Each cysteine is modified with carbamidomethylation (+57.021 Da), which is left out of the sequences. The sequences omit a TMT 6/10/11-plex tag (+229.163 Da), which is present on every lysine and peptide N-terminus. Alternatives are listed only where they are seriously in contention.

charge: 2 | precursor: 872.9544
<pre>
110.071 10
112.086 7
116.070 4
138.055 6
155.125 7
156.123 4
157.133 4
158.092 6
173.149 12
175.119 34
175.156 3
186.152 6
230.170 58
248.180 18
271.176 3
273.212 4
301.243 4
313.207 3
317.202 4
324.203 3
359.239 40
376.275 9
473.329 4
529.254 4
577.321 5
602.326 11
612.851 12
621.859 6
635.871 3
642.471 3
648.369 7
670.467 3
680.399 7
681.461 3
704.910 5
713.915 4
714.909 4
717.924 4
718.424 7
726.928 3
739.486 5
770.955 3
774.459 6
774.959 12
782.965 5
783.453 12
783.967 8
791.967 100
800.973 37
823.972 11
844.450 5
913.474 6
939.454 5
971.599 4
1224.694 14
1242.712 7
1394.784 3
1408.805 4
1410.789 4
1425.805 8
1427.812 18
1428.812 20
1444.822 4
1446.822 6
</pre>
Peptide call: M[+15.9949]KS[+79.9663]LEQDALR (0.99)
Mods: oxidation on M1 and phosphorylation on S3
Calculated mass: 1743.8996 Da
Bond coverage: 4 of 9
Source protein: Protein scribble homolog (SCRIB, Q14160)
Protein positions: 1506-1515
Order taken from the database: M1-S3, L4-E5, Q6-D7, A8-L9
Annotated peaks:
112.086,immonium R-NH3
158.092,y1-NH3
175.119,y1
230.170,tag ion
271.176,y2-NH3
359.239,y3
602.326,y5
635.871,y9-H3PO4²⁺
670.467,b2-CH4SO
823.972,parent-H3PO4²⁺
844.450,y7
913.474,y8-H3PO4

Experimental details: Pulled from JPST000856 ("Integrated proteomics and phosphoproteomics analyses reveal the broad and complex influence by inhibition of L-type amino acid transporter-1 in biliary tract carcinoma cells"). This sample is of Homo sapiens origin. Cells treated with JPH203 for 1 day; proteins digested, TMT-labelled, phosphopeptides enriched by immobilized metal affinity chromatography (IMAC) or whole proteome analysed; fractionated; LC-MS/MS on Q Exactive with MS2-based TMT quantitation. Sample conditions: strain: HuCCT1; material: biliary tract cancer cells; extract: IMAC phosphopeptide enrichment. Protease: trypsin. Note that the instrument was Q Exactive.